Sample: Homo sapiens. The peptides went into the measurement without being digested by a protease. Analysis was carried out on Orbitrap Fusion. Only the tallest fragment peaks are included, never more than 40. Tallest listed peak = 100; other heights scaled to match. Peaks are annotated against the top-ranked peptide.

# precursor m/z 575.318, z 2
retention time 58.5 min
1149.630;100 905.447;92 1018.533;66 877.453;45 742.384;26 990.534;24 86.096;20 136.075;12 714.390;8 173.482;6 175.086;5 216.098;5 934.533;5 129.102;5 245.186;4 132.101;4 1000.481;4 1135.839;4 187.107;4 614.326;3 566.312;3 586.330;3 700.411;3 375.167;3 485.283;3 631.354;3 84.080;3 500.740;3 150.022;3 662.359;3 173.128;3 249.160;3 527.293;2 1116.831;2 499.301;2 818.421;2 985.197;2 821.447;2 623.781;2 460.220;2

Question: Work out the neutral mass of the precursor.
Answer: Multiplying (m/z − 1.00728) by 2 gives a neutral mass of 1148.621 Da.

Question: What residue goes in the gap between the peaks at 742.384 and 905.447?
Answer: Gap of 163.063 observed, consistent with residue mass 163.063 for tyrosine (Y).

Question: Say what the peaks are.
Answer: 132.10 is y1+ +L; 245.19 is y2+ +I; 821.45 is y6+; 934.53 is y7+ +L; 216.10 is b2+ +SQ; 485.28 is b4+ +LR; 614.33 is b5+ +E; 742.38 is b6+ +Q; 905.45 is b7+ +Y; 1018.53 is b8+ +I; 586.33 is a5+; 714.39 is a6+; 877.45 is a7+; 990.53 is a8+; 566.31 is precursor-H2O++; 1149.63 is precursor+; 527.29 is internal QLRE; 86.10 is imm(L/I); 136.08 is imm(Y)

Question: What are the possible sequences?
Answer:
#1 SQLREQYIL, 99%

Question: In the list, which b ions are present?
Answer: b2, b4, b5, b6, b7 and b8.

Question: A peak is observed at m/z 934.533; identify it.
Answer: The ion observed at m/z 934.533 is y7+. It represents the last 7 residues (LREQYIL), charge 1+.

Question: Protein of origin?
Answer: Nesprin-1 (SYNE1, Q8NF91), residues 5560 to 5568.